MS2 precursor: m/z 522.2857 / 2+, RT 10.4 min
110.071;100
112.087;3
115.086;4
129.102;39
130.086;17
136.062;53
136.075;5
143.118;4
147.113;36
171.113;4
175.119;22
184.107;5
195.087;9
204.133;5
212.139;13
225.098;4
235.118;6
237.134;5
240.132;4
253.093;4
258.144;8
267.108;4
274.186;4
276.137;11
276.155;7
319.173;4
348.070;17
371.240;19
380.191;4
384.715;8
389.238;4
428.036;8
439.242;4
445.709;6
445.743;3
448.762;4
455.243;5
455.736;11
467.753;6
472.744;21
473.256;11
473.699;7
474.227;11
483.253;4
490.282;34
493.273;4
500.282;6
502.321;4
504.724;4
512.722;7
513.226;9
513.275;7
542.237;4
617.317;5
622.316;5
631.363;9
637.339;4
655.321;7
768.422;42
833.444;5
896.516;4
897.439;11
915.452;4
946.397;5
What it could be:
#1 M[+15.9949]KHEILEK | secure, 99%
Calculated mass: 1042.5481 Da | Precursor error: +8.4 ppm | Share of listed intensity explained: 46% | From protein: Cytochrome c oxidase, cbb3-type, CcoO subunit (ccoO2, Q9I3G1) | Residues: 1-8 | Organism: Pseudomonas aeruginosa
Fragment assignments: 110.071 -> imm. H; 129.102 -> y1-H2O; 147.113 -> y1; 490.282 -> p-CH4SO++; 130.086 -> y1-NH3; 212.139 -> b2-CH4SO; 276.137 -> b2; 897.439 -> b7; 631.363 -> y5; 258.144 -> y2-H2O; 513.275 -> p-H2O++; 276.155 -> y2; 655.321 -> b5; 833.444 -> b7-CH4SO; 448.762 -> y7++; 389.238 -> y3; 502.321 -> y4; 493.273 -> internal HEIL; 380.191 -> internal HEI; 896.516 -> y7; 542.237 -> b4

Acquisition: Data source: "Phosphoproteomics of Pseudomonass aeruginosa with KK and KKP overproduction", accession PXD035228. Material from Pseudomonas aeruginosa PAO1 was analysed. Enzymatic digestion was performed using trypsin. Instrument: Q Exactive HF, HCD.